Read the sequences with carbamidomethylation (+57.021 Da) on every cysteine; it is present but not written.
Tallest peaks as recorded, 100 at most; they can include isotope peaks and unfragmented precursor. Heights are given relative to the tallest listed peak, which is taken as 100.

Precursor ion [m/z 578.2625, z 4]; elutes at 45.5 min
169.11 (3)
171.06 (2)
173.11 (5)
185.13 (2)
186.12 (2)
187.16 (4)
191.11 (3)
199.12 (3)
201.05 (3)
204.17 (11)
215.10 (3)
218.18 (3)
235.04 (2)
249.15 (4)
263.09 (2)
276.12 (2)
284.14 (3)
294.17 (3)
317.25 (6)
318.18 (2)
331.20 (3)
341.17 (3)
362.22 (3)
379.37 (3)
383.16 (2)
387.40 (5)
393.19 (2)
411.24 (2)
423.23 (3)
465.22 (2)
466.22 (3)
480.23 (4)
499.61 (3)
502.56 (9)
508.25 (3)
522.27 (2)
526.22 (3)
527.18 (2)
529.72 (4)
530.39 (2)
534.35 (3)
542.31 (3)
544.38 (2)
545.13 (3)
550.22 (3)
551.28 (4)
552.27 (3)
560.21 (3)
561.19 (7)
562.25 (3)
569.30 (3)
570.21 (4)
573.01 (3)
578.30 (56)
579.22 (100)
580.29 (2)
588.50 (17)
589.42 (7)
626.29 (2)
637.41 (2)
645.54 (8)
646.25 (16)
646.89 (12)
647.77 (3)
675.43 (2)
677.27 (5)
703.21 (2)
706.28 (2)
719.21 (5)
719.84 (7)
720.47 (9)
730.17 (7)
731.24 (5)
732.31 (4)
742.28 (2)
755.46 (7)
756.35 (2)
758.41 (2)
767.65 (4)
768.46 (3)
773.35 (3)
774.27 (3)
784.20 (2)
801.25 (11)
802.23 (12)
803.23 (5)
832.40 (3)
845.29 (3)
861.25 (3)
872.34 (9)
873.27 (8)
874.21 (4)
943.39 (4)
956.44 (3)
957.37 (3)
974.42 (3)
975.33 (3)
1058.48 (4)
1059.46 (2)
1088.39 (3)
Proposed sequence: SGEHDFGAAFDGDGDRN(deam)MILGK [0.60] / SGEHDFGAAFDGDGDRNMILGK at M+1 [0.25]
Protein: Phosphoglucomutase-1 (PGM1, P36871)
Protein positions: 278-299
Identified fragments, taking the likeliest candidate: 204.17 y2, 317.25 y3, 411.24 b4, 526.22 b5, 561.19 y5, 562.25 y5 iso1, 646.25 y12²⁺, 719.84 y13²⁺, 730.17 b7, 755.46 y14²⁺, 801.25 b8, 832.40 y7, 872.34 b9

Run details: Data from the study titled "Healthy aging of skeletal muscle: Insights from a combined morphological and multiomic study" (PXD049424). The sample was prepared from Homo sapiens. Experimental condition: material: skeletal muscle biopsy; clinical group: healthy (no neuromuscular disorder); extract: whole tissue protein lysate, tryptic digest. Protease: trypsin. MS/MS on Orbitrap Fusion Lumos, fragmentation by HCD. The fragment scans are low resolution (about ±0.5 m/z).